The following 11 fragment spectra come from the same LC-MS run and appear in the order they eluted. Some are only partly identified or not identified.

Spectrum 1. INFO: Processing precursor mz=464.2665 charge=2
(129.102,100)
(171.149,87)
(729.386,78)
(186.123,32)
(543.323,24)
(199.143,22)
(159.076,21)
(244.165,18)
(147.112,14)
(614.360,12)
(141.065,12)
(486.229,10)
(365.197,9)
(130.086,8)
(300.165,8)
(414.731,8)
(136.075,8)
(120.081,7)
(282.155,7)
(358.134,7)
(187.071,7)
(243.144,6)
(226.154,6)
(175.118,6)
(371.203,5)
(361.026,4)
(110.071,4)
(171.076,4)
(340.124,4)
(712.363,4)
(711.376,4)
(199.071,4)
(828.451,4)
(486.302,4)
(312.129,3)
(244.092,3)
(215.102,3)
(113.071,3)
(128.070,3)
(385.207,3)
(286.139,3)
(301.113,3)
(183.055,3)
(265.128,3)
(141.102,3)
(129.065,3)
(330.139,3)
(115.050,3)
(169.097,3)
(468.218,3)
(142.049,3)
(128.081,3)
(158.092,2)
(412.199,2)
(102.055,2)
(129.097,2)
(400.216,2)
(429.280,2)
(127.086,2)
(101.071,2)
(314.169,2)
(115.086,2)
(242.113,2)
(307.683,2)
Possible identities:
* VVN[Deamidated]AGGGKPK 0.99
Formula: C40H70N12O13; Share of listed intensity explained: 79%; Observed mass: 926.518 Da
Peak annotations: int. AG-CO 101.071; int. GG 115.050; int. AG 129.065; y1-H2O+ 129.102; y1-NH3+ 130.086; y1+ 147.112; int. N[Deamidated]A-CO 159.076; a2+ 171.149; int. GK 186.123; int. N[Deamidated]A 187.071; b2+ 199.143; int. VN[Deamidated] 215.102; y2-H2O+ 226.154; int. GGK 243.144; int. N[Deamidated]AG 244.092; y2+ 244.165; int. VN[Deamidated]A 286.139; int. GGGK 300.165; int. N[Deamidated]AGG 301.113; y7++ 307.683; b3+ 314.169; y8++ 365.197; b4+ 385.207; y9++ 414.731; y4+ 429.280; y5+ 486.302; y6+ 543.323; y7+ 614.360; y8-NH3+ 712.363; y8+ 729.386; y9+ 828.451

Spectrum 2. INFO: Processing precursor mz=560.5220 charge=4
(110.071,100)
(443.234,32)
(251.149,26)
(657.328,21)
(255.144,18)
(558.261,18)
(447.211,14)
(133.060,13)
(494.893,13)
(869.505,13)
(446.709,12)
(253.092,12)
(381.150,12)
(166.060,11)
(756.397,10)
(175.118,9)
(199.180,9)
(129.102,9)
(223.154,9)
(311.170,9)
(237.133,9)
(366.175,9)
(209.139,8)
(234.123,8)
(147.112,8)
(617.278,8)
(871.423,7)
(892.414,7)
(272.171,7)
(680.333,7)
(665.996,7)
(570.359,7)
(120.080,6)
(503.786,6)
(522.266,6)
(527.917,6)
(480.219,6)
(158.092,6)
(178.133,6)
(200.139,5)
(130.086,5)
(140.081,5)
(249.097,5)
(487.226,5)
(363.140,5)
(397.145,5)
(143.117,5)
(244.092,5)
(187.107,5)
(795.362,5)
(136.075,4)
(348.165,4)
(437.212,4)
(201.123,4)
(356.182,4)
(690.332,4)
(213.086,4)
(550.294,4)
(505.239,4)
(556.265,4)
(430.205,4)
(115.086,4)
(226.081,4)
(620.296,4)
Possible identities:
* DQHVHLENLGSHDVVDGNPR with an M+1 precursor 0.99
Formula: C93H144N32O33; Share of listed intensity explained: 60%; Observed mass: 2238.059 Da (M+1 peak)
Peak annotations: Imm-H 110.071; y1-NH3+ 158.092; y1+ 175.118; int. HV-CO 209.139; int. HL-CO 223.154; b2-H2O+ 226.081; int. HV 237.133; b2+ 244.092; int. HL 251.149; int. HD 253.092; y2-NH3+ 255.144; y2+ 272.171; b3-H2O+ 363.140; b3+ 381.150; int. GSHD 397.145; b7++ 430.205; y4+ 443.234; b4+ 480.219; b8++ 487.226; b13+++ 494.893; b14+++ 527.917; y5+ 558.261; b5+ 617.278; y6+ 657.328; y13++ 690.332; y7+ 756.397; y8+ 871.423

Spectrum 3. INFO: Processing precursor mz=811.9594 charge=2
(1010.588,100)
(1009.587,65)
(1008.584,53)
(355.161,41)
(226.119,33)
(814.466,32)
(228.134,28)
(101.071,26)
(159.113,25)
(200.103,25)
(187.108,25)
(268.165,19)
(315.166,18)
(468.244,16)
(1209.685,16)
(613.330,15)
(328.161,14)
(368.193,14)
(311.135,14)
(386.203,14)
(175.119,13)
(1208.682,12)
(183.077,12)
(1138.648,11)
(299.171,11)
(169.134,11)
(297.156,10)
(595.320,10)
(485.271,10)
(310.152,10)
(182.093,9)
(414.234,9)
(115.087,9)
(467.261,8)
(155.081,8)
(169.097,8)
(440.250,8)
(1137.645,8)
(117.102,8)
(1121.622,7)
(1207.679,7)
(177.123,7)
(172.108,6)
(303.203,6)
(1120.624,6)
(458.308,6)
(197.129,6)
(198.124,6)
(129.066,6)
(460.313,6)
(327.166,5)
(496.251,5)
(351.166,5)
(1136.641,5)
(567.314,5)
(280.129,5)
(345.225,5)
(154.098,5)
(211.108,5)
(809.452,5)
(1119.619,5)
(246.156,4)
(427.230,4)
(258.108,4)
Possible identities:
* VSVQAQPVPQEIVAR with an M+2 precursor 0.99
Formula: C71H121N21O22; Share of listed intensity explained: 67%; Observed mass: 1621.904 Da (M+2 peak)
Peak annotations: Imm-Q 101.071; a2+ 159.113; b2-H2O+ 169.097; y1+ 175.119; b2+ 187.108; y2+ 246.156; b3-H2O+ 268.165; int. AQP 297.156; int. VQA 299.171; int. SVQ 315.166; int. QAQ 328.161; y3+ 345.225; int. PQE 355.161; int. SVQA 386.203; b4+ 414.234; int. VQAQ 427.230; y4+ 458.308; b5-H2O+ 467.261; b5-NH3+ 468.244; b5+ 485.271; int. PQEIV 567.314; b6-H2O+ 595.320; b6+ 613.330; b8+ 809.452; y9+ 1008.584; y9+ isotope 1009.587; y9+ 2nd isotope 1010.588; y10-NH3+ 1119.619; y10-NH3+ isotope 1120.624; y10-NH3+ 2nd isotope 1121.622; y10+ 1136.641; y10+ isotope 1137.645; y10+ 2nd isotope 1138.648; y11+ 1207.679; y11+ isotope 1208.682; y11+ 2nd isotope 1209.685

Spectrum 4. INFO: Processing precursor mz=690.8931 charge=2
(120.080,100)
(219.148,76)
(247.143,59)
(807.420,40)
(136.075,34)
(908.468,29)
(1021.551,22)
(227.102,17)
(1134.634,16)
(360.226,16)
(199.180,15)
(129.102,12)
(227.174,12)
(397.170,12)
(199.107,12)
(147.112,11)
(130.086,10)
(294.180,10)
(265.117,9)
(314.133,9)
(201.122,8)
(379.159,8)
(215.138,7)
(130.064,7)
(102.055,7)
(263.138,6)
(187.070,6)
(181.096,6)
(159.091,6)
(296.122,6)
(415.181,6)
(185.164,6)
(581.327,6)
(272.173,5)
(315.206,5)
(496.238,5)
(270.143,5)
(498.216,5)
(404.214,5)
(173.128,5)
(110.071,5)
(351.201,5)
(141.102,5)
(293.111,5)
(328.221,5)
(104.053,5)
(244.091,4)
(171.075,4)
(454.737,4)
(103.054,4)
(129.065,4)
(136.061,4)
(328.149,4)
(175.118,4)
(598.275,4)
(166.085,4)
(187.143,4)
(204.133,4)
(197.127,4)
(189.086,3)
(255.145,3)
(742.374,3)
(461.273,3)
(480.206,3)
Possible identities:
* FVIITPESTVFK 0.99
Formula: C67H105N13O18; Share of listed intensity explained: 74%; Protein's organism: Brugia malayi; Observed mass: 1379.772 Da; Specificity: one end was not made by the enzyme
Peak annotations: Imm-E 102.055; Imm-F 120.080; y1-H2O+ 129.102; y1-NH3+ 130.086; y1+ 147.112; int. ST-H2O 171.075; int. TV-CO 173.128; int. TP-H2O 181.096; int. IT-CO 187.143; int. ST 189.086; int. IT-H2O 197.127; int. TP 199.107; int. II-CO 199.180; int. TV 201.122; int. IT 215.138; a2+ 219.148; int. PE 227.102; int. II 227.174; b2+ 247.143; y2+ 294.180; int. PES-H2O 296.122; int. PES 314.133; int. TPE 328.149; int. IIT 328.221; b3+ 360.226; y7++ 404.214; int. TPES 415.181; y8++ 454.737; y5+ 581.327; y7+ 807.420; y8+ 908.468; y9+ 1021.551; y10+ 1134.634

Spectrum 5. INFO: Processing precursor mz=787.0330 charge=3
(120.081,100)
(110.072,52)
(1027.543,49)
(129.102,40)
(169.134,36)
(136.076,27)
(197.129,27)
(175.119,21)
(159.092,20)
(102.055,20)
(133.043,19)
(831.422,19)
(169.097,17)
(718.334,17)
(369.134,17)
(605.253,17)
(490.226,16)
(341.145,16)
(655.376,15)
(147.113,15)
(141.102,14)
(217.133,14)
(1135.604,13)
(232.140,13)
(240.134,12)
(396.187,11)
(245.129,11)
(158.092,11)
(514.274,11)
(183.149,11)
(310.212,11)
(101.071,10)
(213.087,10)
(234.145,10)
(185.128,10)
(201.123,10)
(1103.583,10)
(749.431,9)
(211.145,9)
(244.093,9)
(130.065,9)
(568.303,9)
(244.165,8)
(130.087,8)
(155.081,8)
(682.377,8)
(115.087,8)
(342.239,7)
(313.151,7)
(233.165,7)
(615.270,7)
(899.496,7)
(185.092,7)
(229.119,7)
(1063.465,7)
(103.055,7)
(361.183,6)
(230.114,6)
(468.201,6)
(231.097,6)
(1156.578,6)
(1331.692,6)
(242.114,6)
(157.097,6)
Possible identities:
* C[Carbamidomethyl]AHVFFTEAC[Carbamidomethyl]PDQLFSTLSK with an M+1 precursor 0.90
Formula: C105H156N26O32S2; Share of listed intensity explained: 38%; Protein's organism: Brugia malayi; Observed mass: 2358.077 Da (M+1 peak)
Peak annotations: Imm-Q 101.071; Imm-E 102.055; Imm-H 110.072; Imm-F 120.081; y1-H2O+ 129.102; y1-NH3+ 130.087; a1+ 133.043; y1+ 147.113; y2+ 234.145; int. PDQ 341.145; b3+ 369.134; b4+ 468.201; y10++ 568.303; b5+ 615.270; y6+ 682.377; b9+ 1063.465; y10+ 1135.604

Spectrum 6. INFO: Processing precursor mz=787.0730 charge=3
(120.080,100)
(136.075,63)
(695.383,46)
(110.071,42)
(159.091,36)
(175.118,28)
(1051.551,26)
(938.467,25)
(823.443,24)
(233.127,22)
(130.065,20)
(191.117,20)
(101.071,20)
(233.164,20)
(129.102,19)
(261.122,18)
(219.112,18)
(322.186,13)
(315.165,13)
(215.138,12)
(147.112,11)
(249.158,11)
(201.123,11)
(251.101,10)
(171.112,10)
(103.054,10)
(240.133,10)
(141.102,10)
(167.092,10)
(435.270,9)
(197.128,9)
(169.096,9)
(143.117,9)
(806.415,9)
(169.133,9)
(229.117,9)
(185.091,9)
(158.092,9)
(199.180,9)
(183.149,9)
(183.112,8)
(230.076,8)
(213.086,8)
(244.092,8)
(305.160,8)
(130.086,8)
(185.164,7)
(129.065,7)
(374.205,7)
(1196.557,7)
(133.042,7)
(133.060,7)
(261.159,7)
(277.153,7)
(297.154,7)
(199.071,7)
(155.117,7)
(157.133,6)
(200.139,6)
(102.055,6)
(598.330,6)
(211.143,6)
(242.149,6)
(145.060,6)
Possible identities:
* AFLGSVDYLGN[Deamidated]GIIDQPYIFR 0.80
* AFLGSVDYLGNGIIDQPYIFR with an M+1 precursor 0.05
Protein's organism: Brugia malayi; Observed mass: 2358.197 Da
Peak annotations (first sequence): Imm-Q 101.071; Imm-F 120.080; Imm-Y 136.075; int. LG-CO 143.117; int. GS 145.060; y1-NH3+ 158.092; int. LG 171.112; y1+ 175.118; a2+ 191.117; int. ID-CO 201.123; b2+ 219.112; int. ID 229.117; int. GN[Deamidated]G 230.076; int. PY-CO 233.127; int. FL-CO 233.164; int. DQ 244.092; int. YL-CO 249.158; int. PY 261.122; int. FL 261.159; int. YL 277.153; y2-NH3+ 305.160; y2+ 322.186; int. PYI 374.205; y3+ 435.270; y4+ 598.330; y5+ 695.383; y6-NH3+ 806.415; y6+ 823.443; y7+ 938.467; y8+ 1051.551

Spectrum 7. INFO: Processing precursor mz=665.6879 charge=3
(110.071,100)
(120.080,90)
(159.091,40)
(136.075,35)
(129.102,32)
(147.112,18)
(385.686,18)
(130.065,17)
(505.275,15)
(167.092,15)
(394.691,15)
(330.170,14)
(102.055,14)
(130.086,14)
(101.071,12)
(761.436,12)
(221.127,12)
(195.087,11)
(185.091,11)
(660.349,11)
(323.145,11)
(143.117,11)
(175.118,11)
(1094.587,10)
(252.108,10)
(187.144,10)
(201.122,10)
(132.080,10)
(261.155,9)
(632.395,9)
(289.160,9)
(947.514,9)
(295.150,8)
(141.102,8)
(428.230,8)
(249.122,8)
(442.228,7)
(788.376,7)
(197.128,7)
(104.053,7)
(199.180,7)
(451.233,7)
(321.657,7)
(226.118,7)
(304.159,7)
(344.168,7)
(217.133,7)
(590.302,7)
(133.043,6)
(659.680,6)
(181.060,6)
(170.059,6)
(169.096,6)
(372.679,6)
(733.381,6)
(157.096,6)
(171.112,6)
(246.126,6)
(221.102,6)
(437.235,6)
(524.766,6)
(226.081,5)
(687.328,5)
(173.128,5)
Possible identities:
* AGGHINHTLFWEGLTTIK 0.90
Formula: C92H139N25O25; Share of listed intensity explained: 61%; Protein's organism: Brugia malayi; Observed mass: 1994.042 Da; Specificity: one end was not made by the enzyme
Peak annotations: a2+ 101.071; Imm-E 102.055; Imm-H 110.071; Imm-F 120.080; y1-H2O+ 129.102; y1-NH3+ 130.086; int. GL-CO 143.117; y1+ 147.112; Imm-W 159.091; int. GH-CO 167.092; int. GL 171.112; int. GH 195.087; int. NH 252.108; a4+ 295.150; b4+ 323.145; b7++ 344.168; b8-H2O++ 385.686; b8++ 394.691; b9-H2O++ 442.228; b9++ 451.233; b10++ 524.766; y6+ 632.395; p-H2O+++ 659.680; b7+ 687.328; y7+ 761.436; b8+ 788.376; y8+ 947.514; y9+ 1094.587

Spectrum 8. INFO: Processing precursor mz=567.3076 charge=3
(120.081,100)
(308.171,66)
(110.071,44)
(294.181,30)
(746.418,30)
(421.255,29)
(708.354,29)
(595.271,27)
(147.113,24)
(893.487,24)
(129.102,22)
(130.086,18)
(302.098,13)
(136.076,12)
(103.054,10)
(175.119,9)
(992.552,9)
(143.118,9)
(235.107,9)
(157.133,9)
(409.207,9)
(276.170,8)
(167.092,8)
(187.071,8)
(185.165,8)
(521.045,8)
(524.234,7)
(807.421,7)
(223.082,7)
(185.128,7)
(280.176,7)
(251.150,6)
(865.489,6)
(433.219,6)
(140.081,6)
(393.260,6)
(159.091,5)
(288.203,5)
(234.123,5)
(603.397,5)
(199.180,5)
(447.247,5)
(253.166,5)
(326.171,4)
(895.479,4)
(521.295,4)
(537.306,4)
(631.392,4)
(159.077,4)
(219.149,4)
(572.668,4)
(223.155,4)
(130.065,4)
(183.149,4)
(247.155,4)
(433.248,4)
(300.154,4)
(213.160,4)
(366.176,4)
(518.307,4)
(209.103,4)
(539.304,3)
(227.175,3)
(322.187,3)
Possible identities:
* IH[Carbamidomethyl]LPIDFVIADDFK 0.50
* [Carbamidomethyl]-IHLPIDFVIADDFK 0.25
Observed mass: 1698.901 Da
Peak annotations (first sequence): Imm-H 110.071; Imm-F 120.081; y1-H2O+ 129.102; y1-NH3+ 130.086; y1+ 147.113; int. IA-CO 157.133; int. AD-CO 159.077; int. IA 185.128; int. VI-CO 185.165; int. AD 187.071; int. VI 213.160; y2-H2O+ 276.170; a2+ 280.176; y2+ 294.181; int. IAD 300.154; int. ADD 302.098; b2+ 308.171; int. PID 326.171; a3+ 393.260; y3+ 409.207; b3+ 421.255; b7++ 447.247; b4+ 518.307; y4+ 524.234; y5+ 595.271; a5+ 603.397; b5+ 631.392; y6+ 708.354; b6+ 746.418; y7+ 807.421; a7+ 865.489; b7+ 893.487; b8+ 992.552

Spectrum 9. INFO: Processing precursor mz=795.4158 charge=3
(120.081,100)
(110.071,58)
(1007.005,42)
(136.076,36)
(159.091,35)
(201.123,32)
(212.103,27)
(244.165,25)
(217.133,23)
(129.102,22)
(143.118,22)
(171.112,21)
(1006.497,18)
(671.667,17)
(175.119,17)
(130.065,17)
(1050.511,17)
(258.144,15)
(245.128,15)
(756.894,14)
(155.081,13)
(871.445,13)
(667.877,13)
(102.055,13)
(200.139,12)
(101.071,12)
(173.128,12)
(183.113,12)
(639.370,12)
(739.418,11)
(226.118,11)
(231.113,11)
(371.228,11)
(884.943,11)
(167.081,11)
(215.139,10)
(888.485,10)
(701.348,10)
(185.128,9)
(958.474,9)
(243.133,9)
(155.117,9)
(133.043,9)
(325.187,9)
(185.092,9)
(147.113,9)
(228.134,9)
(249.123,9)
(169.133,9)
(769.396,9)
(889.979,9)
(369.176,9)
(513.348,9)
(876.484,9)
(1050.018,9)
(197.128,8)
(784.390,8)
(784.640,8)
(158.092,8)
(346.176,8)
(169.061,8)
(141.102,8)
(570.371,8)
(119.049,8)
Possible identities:
* LGISPFTEFTADINHSLQHVR with an M+2 precursor 0.85
Formula: C107H164N30O32; Share of listed intensity explained: 40%; Protein's organism: Brugia malayi; Observed mass: 2383.226 Da (M+2 peak)
Peak annotations: Imm-Q 101.071; Imm-E 102.055; Imm-H 110.071; Imm-F 120.081; a2+ 143.118; y1-NH3+ 158.092; b2+ 171.112; y1+ 175.119; int. GIS 258.144; int. PFT 346.176; b4+ 371.228; y6+ 739.418; y13++ 769.396; y7+ 876.484; y17++ 1006.497; y17++ isotope 1007.005; y18++ 1050.018; y18++ isotope 1050.511

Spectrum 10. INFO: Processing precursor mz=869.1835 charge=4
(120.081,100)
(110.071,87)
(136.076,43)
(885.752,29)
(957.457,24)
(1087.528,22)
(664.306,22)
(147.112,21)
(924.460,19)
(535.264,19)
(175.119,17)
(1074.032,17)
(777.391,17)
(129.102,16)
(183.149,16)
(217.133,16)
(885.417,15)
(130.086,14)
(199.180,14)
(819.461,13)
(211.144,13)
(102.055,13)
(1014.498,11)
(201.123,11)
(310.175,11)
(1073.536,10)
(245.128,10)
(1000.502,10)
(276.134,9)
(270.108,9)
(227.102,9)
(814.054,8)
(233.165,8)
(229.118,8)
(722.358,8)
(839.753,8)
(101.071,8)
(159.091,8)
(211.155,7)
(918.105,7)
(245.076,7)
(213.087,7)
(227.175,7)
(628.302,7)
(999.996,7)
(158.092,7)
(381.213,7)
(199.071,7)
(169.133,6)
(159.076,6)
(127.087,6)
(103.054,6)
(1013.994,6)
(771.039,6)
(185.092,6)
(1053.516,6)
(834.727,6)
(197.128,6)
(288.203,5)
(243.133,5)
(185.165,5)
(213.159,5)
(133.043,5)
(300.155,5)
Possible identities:
* RVENELTDNPFRPEESLFHEVDPIVEAYK with an M+1 precursor 0.90
Formula: C155H234N40O51; Share of listed intensity explained: 65%; Observed mass: 3472.705 Da (M+1 peak)
Peak annotations: Imm-E 102.055; Imm-H 110.071; b2-NH3++ 120.081; y1-H2O+ 129.102; y1-NH3+ 130.086; Imm-Y 136.076; y1+ 147.112; int. PI-CO 183.149; int. DP-CO 185.092; int. IV-CO 185.165; int. SL 201.123; int. PI 211.144; int. DP 213.087; int. IV 213.159; int. PF-CO 217.133; int. PE 227.102; int. VE 229.118; int. EL 243.133; int. PF 245.128; int. VEA 300.155; y2+ 310.175; y3+ 381.213; b5+ 628.302; b19+++ 771.039; b20+++ 814.054; y7+ 819.461; b22+++ 885.417; b22+++ isotope 885.752; b8+ 957.457; b17++ 1013.994; b17++ isotope 1014.498; b18++ 1087.528

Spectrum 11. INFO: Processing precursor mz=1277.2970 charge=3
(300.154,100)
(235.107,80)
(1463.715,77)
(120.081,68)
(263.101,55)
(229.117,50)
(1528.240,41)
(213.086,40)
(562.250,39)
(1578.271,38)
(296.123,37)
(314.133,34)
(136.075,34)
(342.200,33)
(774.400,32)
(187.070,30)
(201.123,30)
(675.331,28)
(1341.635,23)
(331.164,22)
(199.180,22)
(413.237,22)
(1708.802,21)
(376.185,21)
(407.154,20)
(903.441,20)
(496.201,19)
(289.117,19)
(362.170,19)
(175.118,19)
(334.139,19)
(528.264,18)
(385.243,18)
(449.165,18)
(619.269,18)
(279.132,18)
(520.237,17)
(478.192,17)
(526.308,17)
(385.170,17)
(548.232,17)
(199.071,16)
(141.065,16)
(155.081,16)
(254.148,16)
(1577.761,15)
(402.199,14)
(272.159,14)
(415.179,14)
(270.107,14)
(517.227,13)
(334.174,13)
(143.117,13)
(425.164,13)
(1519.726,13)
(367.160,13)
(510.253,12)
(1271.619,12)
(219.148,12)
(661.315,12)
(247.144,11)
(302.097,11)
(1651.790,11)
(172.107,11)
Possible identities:
* ADLIDFVEPDTAYAVVLQAVNQDGPGPYSEQHTIR with an M+1 precursor 0.90
Formula: C170H258N44O57; Share of listed intensity explained: 54%; Observed mass: 3828.869 Da (M+1 peak)
Peak annotations: Imm-F 120.081; Imm-Y 136.075; y1+ 175.118; b2+ 187.070; int. DGP 270.107; a3+ 272.159; int. PDT-H2O 296.123; b3+ 300.154; int. PDT 314.133; int. YAV 334.174; int. DLI 342.200; int. DFV 362.170; int. IDF 376.185; int. PDTA 385.170; a4+ 385.243; b4+ 413.237; b5-H2O+ 510.253; y4+ 526.308; b5+ 528.264; int. PDTAY 548.232; int. PDTAYA 619.269; b6+ 675.331; b7+ 774.400; b8+ 903.441; y27++ 1463.715; y28-NH3++ 1519.726; y28++ 1528.240; y29++ 1577.761; y29++ isotope 1578.271; y31++ 1708.802

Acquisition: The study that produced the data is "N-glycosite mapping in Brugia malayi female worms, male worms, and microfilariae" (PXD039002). This sample is of Brugia malayi origin. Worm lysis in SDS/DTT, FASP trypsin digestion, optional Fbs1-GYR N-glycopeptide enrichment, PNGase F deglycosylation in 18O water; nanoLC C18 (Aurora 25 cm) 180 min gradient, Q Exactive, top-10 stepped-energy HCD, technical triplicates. Conditions of this sample: material: microfilariae; time: microfilariae; treatment: PNGase F deglycosylation in 18O water; extract: total tryptic peptides (no enrichment). The peptides come from proteins digested with trypsin. Spectra were acquired by HCD fragmentation; the instrument was Q Exactive.